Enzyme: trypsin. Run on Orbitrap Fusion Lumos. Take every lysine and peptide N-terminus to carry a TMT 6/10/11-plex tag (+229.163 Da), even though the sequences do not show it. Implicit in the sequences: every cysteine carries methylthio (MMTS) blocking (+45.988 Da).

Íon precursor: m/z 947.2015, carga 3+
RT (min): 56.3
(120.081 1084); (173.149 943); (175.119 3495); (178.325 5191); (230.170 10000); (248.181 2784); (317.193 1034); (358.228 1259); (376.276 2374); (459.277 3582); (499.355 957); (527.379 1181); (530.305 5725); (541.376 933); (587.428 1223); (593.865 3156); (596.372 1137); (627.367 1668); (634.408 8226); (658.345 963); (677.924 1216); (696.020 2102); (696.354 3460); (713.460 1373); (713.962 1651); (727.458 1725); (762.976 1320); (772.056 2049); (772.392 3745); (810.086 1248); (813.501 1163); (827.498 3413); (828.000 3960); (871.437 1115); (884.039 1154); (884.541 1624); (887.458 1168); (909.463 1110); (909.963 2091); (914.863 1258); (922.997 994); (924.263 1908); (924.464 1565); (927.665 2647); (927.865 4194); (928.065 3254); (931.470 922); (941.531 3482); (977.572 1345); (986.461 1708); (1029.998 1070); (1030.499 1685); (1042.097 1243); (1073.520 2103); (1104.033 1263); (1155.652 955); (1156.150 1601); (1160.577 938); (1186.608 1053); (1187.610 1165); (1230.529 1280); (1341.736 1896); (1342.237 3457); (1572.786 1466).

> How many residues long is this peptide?
Number of residues: 19.

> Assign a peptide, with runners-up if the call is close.
KKHADSVAELGEQ(deam)IDNLQR (strong, 95%)

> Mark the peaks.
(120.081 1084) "none"; (173.149 943) "none"; (175.119 3495) "y1"; (178.325 5191) "none"; (230.170 10000) "tag ion"; (248.181 2784) "none"; (317.193 1034) "none"; (358.228 1259) "none"; (376.276 2374) "none"; (459.277 3582) "none"; (499.355 957) "none"; (527.379 1181) "none"; (530.305 5725) "y4"; (541.376 933) "b3++"; (587.428 1223) "b1"; (593.865 3156) "none"; (596.372 1137) "none"; (627.367 1668) "none"; (634.408 8226) "b5++"; (658.345 963) "none"; (677.924 1216) "b6++"; (696.020 2102) "none"; (696.354 3460) "none"; (713.460 1373) "none"; (713.962 1651) "none"; (727.458 1725) "b7++"; (762.976 1320) "b8++"; (772.056 2049) "none"; (772.392 3745) "none"; (810.086 1248) "none"; (813.501 1163) "none"; (827.498 3413) "b9++"; (828.000 3960) "b9++ isotope"; (871.437 1115) "none"; (884.039 1154) "b10++"; (884.541 1624) "b10++ isotope"; (887.458 1168) "y7"; (909.463 1110) "none"; (909.963 2091) "none"; (914.863 1258) "none"; (922.997 994) "none"; (924.263 1908) "none"; (924.464 1565) "none"; (927.665 2647) "b2-NH3"; (927.865 4194) "none"; (928.065 3254) "none"; (931.470 922) "none"; (941.531 3482) "precursor-NH3+++"; (977.572 1345) "none"; (986.461 1708) "none"; (1029.998 1070) "none"; (1030.499 1685) "none"; (1042.097 1243) "none"; (1073.520 2103) "y9"; (1104.033 1263) "none"; (1155.652 955) "b15++"; (1156.150 1601) "b15++ isotope"; (1160.577 938) "none"; (1186.608 1053) "y10"; (1187.610 1165) "y10 isotope"; (1230.529 1280) "none"; (1341.736 1896) "none"; (1342.237 3457) "none"; (1572.786 1466) "y14".

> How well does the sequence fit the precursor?
That is an error of +0.7 ppm, since the calculated m/z is 947.2009.